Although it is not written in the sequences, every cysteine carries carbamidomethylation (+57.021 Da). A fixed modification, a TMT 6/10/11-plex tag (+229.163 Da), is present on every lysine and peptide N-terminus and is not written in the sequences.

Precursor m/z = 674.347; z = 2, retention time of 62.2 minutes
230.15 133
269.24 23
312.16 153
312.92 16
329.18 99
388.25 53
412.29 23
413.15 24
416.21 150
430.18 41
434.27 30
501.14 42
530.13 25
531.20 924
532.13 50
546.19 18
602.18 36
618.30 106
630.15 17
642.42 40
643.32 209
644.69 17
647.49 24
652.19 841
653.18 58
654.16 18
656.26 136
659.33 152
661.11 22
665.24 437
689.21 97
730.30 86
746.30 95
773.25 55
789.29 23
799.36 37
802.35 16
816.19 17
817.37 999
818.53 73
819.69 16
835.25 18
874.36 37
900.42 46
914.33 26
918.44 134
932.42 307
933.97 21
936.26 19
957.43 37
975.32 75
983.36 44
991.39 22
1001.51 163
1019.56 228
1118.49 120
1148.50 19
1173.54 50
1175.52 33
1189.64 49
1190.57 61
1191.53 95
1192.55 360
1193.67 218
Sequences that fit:
  WDSAGATTPGR - 0.99
Formula: C55[13C]4H91N16[15N]O19; Calculated mass: 1346.6782 Da; Intensity explained: 60%; Cleavages seen: 8 of 10; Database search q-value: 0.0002; Protein match: Splicing factor 3B subunit 1 (PAPYR_8983, A0ABQ8UF48); Position in protein: 17-27; Organism: Paratrimastix pyriformis; Observed mass: 1346.679 Da; Order not fixed by the main ion series: A6-T7, P9-G10
Fragment ions: 817.37 = y9 | 531.20 = b2 or y5 | 665.24 = prec-H2O^2 | 932.42 = y10 | 1019.56 = b8 | 1001.51 = b8-H2O | 312.16 = y3-NH3 | 659.33 = y7 | 416.21 = b1 | 918.44 = b7 | 618.30 = b3 | 329.18 = y3 | 689.21 = b4 | 746.30 = b5 | 730.30 = y8 | 818.53 = y9+i | 388.25 = a1 | 1173.54 = b10 | 900.42 = b7-H2O | 430.18 = y4 | 602.18 = y6 | 914.33 = y10-H2O | 413.15 = y4-NH3 | 789.29 = a6 | 412.29 = y4-H2O | 991.39 = a8

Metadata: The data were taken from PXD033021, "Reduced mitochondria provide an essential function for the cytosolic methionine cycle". Sample organism: Paratrimastix pyriformis. Recorded for this sample: material: cells; tmt channels: differential centrifugation subcellular fractions (LOPIT). The digesting enzyme was trypsin. MS/MS on Orbitrap Fusion, fragmentation by CID. MS2 resolution: low (0.5 m/z tolerance).